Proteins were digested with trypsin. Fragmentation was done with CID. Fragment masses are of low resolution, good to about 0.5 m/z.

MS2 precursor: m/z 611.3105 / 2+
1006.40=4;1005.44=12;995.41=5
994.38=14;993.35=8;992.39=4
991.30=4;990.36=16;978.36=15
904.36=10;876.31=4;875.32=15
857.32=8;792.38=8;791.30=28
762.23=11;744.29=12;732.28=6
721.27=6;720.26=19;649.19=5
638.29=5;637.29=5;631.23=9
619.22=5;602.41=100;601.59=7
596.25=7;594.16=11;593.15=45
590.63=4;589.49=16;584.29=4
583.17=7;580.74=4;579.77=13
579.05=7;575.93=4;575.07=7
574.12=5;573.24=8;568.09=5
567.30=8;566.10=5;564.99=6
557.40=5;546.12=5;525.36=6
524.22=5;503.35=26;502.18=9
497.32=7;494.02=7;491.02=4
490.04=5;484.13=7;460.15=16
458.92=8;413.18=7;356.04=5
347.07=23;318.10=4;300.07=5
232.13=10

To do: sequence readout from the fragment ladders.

Precursor (2+) at m/z 611.3105: neutral mass 1220.606 Da.

y series, reading in from the C-terminus, initial value water plus a proton (19.018):
y2 232.13: +213.11 = possibly G + R, or N + V
y3 347.07: +114.94 = D
y4 460.15: +113.08 = L/I
y5 573.24: +113.09 = L/I
y6 720.26: +147.02 = perhaps F, or M(+15.99)
y7 791.30: +71.04 = A
y8 904.36: +113.06 = L/I
y9 1005.44: +101.08 = T
Gap between the last y ion and the whole peptide (MH+): 216.17 = possibly D + T, or E + S

b series, read from the N-terminus, beginning at a proton (1.007):
b(n) 318.10: +317.09 = possibly M + W
b(n) 502.18: +184.08 = possibly A + L/I, or P + S
b(n) 649.19: +147.01 = perhaps F, or M(+15.99)
b(n) 762.23: +113.04 = L/I
b(n) 875.32: +113.09 = L/I
b(n) 990.36: +115.04 = D
Interval from the last b ion to the full peptide (MH+ less H2O): 213.24 = possibly G + R, or N + V

The steps fix [216.17 Da]TLA[147.01 Da]LLD[213.11 Da], where a mass stands for residues that they leave open. I and L are not distinguished.

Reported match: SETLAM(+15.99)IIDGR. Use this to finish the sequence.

SE accounts for the 216.17 gap (calc. 216.075).
M(+15.99) accounts for the 147.01 gap (calc. 147.035).
GR accounts for the 213.11 gap (calc. 213.123).
The peptide's calculated mass is 1220.607 Da.

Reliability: very high
Interpreted peaks: [(232.13, "y2 +GR"), (347.07, "y3 +D"), (460.15, "y4 +I"), (573.24, "y5 +I"), (720.26, "y6 +M(+15.99)"), (791.30, "y7 +A"), (904.36, "y8 +L"), (1005.44, "y9 +T"), (503.35, "y9++"), (318.10, "b3 +SET"), (502.18, "b5 +LA"), (649.19, "b6 +M(+15.99)"), (762.23, "b7 +I"), (875.32, "b8 +I"), (990.36, "b9 +D"), (300.07, "b3-H2O"), (413.18, "b4-H2O"), (484.13, "b5-H2O"), (631.23, "b6-H2O"), (744.29, "b7-H2O"), (857.32, "b8-H2O"), (602.41, "precursor-H2O++"), (721.27, "y6 iso1"), (792.38, "y7 iso1"), (876.31, "b8 iso1"), (991.30, "b9 iso1"), (1006.40, "y9 iso1")]